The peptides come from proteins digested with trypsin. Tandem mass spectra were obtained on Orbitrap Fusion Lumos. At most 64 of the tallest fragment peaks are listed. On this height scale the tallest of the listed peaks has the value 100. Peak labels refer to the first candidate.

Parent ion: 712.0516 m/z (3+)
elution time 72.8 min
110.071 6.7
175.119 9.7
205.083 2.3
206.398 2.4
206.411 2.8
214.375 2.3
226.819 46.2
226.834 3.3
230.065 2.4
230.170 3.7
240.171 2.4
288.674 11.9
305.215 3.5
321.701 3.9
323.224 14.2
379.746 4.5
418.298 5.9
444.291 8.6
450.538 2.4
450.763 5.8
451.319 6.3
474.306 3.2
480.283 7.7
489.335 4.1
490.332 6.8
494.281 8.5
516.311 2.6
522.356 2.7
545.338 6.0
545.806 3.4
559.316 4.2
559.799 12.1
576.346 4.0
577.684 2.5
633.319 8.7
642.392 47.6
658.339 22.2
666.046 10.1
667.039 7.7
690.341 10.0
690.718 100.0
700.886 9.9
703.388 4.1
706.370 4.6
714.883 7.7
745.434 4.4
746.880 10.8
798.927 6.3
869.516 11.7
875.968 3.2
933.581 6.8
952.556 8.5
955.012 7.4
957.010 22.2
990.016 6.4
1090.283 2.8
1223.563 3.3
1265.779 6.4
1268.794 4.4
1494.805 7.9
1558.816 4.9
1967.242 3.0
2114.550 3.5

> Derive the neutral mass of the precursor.
Subtract 1.00728 from the m/z and multiply the result by 3: 2133.133 Da.

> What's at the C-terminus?
Arginine (R)

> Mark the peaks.
175.119 y1; 474.306 y4; 545.338 y5; 642.392 y6; 321.701 y6++; 869.516 y8; 1558.816 y14; 576.346 b2; 288.674 b2++; 450.763 b5++; 494.281 b6++; 559.799 b7++; 633.319 b8++; 690.341 b9++; 746.880 b10++; 952.556 y9-CH4SO; 1494.805 y14-CH4SO; 559.316 b2-NH3; 690.718 parent-CH4SO+++; 706.370 parent-NH3+++; 305.215 whole tag

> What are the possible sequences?
[TMTpro]-RDPLNSMM[Oxidation]NIPAVLSR
Assignment confidence: very likely, 95%

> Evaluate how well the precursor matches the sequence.
Since the calculated m/z is 712.0526, the error works out to -1.4 ppm.

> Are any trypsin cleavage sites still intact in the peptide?
1, located after R1.

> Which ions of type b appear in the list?
b2, b5, b6, b7, b8, b9 and b10.